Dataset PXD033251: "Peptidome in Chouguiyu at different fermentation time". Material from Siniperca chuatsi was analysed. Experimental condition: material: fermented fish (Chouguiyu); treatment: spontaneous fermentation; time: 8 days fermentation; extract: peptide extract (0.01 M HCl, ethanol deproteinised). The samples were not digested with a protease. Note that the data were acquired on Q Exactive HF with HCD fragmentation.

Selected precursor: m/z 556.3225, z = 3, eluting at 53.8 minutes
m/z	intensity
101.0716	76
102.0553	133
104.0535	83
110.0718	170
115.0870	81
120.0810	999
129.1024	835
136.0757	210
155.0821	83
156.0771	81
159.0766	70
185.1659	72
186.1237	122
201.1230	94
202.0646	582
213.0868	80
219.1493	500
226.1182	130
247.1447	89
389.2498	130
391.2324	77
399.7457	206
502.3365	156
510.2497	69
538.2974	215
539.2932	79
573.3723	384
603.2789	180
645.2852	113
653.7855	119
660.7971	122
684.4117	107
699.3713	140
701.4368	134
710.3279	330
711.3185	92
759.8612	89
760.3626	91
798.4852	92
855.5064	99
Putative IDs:
  GKIDVGEIGPQALTRL	0.99
Modified residues: none; Elemental formula: C73H127N21O23; Precursor mass error: +2.6 ppm; Cleavages seen: 8 of 15; From protein: Hemoglobin beta-A chain (Q2KKV2); Neutral mass: 1665.946 Da; Residues whose order the peaks leave open: G1-K2, I3-E7, T14-L16
Marked peaks: imm(Q) at 101.0716, imm(E) at 102.0553, b2 at 186.1237, y3 at 389.2498, y7-NH3 2+ at 391.2324, y7 2+ at 399.7457, y4 at 502.3365, y5 at 573.3723, y6-NH3 at 684.4117, b7 at 699.3713, y6 at 701.4368, y7 at 798.4852, y8 at 855.5064